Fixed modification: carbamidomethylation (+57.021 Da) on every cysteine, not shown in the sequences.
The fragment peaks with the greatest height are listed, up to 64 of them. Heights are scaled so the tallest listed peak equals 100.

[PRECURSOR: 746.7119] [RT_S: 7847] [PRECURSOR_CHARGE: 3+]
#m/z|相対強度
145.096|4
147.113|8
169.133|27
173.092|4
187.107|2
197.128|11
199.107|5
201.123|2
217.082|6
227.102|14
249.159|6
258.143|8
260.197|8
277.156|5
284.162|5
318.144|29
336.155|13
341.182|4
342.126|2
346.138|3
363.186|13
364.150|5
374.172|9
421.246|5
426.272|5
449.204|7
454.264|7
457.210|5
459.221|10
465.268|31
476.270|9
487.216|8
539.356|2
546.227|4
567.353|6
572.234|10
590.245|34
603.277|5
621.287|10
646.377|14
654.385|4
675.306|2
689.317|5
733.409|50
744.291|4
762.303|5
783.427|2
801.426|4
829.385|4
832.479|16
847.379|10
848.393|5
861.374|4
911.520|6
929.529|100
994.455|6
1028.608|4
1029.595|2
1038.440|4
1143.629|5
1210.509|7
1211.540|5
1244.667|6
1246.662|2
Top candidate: ATYLGDPEFTDVPVSGLLSEK (very strong)
Molecular formula: C101H156N22O35
Monoisotopic mass: 2237.1103 Da
Matched intensity: 82%
Bonds covered: 13 of 20
Assigned peaks: 145.096: a2; 147.113: y1; 169.133: VP-28 internal; 173.092: b2; 187.107: VS internal; 197.128: VP internal; 199.107: PE-28 internal; 201.123: LS internal; 217.082: TD internal; 227.102: PE internal; 249.159: YL-28 internal; 258.143: y2-18; 277.156: YL internal; 284.162: PVS internal; 318.144: b3-18; 336.155: b3; 341.182: PVSG internal; 342.126: DPE internal; 346.138: FTD-18 internal; 363.186: y3; 364.150: FTD internal; 374.172: PEF internal; 449.204: YLGD internal; 454.264: PVSGL internal; 465.268: y9(2+); 476.270: y4; 567.353: PVSGLL internal; 590.245: PEFTD internal; 603.277: b6-18; 621.287: b6; 646.377: y6; 689.317: PEFTDV internal; 733.409: y7; 832.479: y8; 847.379: b8; 911.520: y9-18; 929.529: y9; 994.455: b9; 1143.629: y11; 1244.667: y12

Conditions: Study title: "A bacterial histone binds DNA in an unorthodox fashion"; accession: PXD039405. Experimental condition: organism: Bdellovibrio bacteriovorus; material: cells; extract: whole cell extract; method: Q Exactive, HCD, 120 min gradient. Protein cleavage by trypsin. Dissociation method: HCD.